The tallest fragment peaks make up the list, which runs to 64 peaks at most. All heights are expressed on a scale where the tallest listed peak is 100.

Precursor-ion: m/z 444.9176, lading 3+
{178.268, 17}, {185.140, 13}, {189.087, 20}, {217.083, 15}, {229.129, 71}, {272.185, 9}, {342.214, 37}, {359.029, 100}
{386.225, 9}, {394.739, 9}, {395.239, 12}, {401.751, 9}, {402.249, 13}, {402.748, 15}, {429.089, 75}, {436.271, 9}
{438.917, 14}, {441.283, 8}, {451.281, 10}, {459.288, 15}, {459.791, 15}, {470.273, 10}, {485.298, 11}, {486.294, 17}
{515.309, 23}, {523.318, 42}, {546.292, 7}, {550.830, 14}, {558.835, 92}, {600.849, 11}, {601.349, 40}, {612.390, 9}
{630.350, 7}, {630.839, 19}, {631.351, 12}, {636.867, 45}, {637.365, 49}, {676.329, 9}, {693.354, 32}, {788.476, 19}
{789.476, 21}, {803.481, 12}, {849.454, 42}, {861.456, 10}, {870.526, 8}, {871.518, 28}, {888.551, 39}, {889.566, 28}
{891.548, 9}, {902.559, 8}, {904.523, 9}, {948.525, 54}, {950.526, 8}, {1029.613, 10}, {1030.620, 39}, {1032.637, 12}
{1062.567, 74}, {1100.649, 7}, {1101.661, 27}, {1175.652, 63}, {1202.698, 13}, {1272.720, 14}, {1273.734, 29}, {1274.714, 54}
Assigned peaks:
y3: 402.25
y6++: 402.75
y7++: 459.29
y8++: 523.32
y9++: 558.84
z2: 272.19
z3: 386.23
z4: 485.30
z6: 788.48
z6++: 394.74
z7++: 451.28
z8: 1029.61
z8++: 515.31
z9: 1100.65
z9++: 550.83
z10++: 601.35
b2: 217.08
b6: 676.33
c5: 546.29
c6: 693.35
c7: 849.45
c8: 948.53
c9: 1062.57
c10: 1175.65
y10-NH3++: 600.85
z6+H: 789.48
z7+H: 902.56
z8+H: 1030.62
z9+H: 1101.66
z10+H: 1202.70
a2: 189.09
parent-H2O+++: 438.92
y7++ 13C: 459.79
Sequence: DTAQIFRVNLR - 99%
Modifications: none | Elemental formula: C58H97N19O17 | Precursor error: -0.0 ppm | Explained intensity: 51% | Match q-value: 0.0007 | Protein: HLA class I histocompatibility antigen, alpha chain E (HLA-E, P13747) | Residues: 90-100 | Neutral mass: 1331.731 Da

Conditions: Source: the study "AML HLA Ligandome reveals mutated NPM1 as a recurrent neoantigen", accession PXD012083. Sample origin: Homo sapiens. The sample: clinical group: acute myeloid leukemia; extract: HLA-bound peptides (immunoprecipitation). Sample preparation did not include digestion with a protease. Fragmentation | EThcD.